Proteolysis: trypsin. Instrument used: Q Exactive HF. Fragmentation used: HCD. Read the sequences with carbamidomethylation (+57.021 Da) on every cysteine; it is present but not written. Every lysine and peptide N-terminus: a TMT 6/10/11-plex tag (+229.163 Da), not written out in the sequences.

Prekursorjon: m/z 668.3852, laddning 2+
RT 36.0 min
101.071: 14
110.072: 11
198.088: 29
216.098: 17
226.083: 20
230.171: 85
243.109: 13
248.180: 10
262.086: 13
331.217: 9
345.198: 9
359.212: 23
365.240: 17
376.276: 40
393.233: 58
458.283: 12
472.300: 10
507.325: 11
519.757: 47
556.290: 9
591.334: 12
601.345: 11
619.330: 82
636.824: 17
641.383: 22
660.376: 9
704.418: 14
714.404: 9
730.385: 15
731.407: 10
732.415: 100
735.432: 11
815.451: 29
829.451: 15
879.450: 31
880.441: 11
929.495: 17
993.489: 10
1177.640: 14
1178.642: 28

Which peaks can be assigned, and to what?
230.171 -> intact tag; 376.276 -> y1; 359.212 -> b1; 730.385 -> b4; 829.451 -> b5; 735.432 -> y4; 507.325 -> y2; 601.345 -> b3; 472.300 -> b2; 331.217 -> a1

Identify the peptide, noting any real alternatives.
1. ELEEVMK | firm

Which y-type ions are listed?
y1, y2 and y4.

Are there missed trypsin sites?
Missed cleavages: none.

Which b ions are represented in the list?
b1, b2, b3, b4 and b5.